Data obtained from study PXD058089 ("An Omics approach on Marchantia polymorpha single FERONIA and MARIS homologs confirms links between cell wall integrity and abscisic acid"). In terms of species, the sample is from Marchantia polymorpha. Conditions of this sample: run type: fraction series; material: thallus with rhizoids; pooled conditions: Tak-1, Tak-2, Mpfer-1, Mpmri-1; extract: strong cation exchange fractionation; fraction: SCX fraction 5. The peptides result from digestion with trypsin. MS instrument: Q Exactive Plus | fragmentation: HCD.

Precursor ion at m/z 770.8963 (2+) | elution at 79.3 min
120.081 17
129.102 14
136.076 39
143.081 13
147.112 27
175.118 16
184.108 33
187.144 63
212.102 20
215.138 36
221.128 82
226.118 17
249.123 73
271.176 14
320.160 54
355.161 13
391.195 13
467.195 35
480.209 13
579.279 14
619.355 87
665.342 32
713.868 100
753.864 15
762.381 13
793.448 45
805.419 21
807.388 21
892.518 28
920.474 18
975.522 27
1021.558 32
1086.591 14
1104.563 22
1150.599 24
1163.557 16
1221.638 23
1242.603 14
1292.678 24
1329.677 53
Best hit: TFAAEEVSSM[+15.9949]VLIK
Confidence: very likely
Formula: C68H113N15O23S; Precursor error: -4.8 ppm; Species: Marchantia polymorpha
Marked peaks:
| m/z | ion |
|---|---|
| 120.081 | imm(F) |
| 129.102 | y1-H2O+ |
| 147.112 | y1+ |
| 221.128 | a2+ |
| 249.123 | b2+ |
| 320.160 | b3+ |
| 391.195 | b4+ |
| 762.381 | precursor-NH3++ |
| 793.448 | y7+ |
| 892.518 | y8+ |
| 1021.558 | y9+ |
| 1150.599 | y10+ |
| 1221.638 | y11+ |
| 1292.678 | y12+ |
Apparently also in the isolation window: TLYNELEVVEGM[+15.9949]K, charge 2, m/z 770.88; its peaks: b2+ 215.138, y4+ 480.209, y5+ 579.279, y7+ 807.388, y8+ 920.474, y10+ 1163.557